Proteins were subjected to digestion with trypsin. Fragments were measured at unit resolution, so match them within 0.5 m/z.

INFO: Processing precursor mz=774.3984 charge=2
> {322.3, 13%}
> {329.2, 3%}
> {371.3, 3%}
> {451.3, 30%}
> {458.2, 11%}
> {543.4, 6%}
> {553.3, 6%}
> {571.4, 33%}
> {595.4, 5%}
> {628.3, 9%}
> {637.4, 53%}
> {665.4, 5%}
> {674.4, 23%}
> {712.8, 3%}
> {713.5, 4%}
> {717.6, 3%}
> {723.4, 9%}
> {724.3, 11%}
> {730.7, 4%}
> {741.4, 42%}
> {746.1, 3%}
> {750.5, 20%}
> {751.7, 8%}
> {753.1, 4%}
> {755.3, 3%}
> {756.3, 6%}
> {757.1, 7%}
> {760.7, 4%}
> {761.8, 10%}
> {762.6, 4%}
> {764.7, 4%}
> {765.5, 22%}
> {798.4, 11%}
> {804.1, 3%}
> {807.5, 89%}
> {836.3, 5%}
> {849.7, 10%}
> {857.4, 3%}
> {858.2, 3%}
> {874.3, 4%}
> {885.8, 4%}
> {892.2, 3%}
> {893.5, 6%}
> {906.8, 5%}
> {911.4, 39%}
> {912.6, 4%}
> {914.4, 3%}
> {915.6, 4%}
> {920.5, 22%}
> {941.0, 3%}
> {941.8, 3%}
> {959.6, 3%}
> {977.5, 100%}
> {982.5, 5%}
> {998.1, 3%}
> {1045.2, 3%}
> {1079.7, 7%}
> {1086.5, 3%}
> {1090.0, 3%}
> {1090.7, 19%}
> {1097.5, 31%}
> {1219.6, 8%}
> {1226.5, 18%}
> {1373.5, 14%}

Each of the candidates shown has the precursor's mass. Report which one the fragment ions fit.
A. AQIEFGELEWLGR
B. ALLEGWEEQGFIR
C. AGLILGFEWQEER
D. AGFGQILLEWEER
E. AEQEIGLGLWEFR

Answer: E, AEQEIGLGLWEFR. Matching b and y ions: 4 for A, 1 for B, 1 for C, 1 for D and 20 for E.

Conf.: very strong, 99%
Peak labels: {"y_2": 322.3, "b_3": 329.2, "y_3": 451.3, "b_4": 458.2, "a_5": 543.4, "b_5-H2O": 553.3, "b_5": 571.4, "b_6": 628.3, "y_4": 637.4, "y_11^2": 674.4, "b_7-H2O": 723.4, "b_7-NH3": 724.3, "b_7": 741.4, "y_5": 750.5, "precursor-H2O^2": 765.5, "b_8": 798.4, "y_6": 807.5, "b_9-H2O": 893.5, "b_9": 911.4, "b_9 13C": 912.6, "y_7": 920.5, "y_8-H2O": 959.6, "y_8": 977.5, "y_9": 1090.7, "b_10": 1097.5, "y_10": 1219.6, "b_11": 1226.5, "b_12": 1373.5}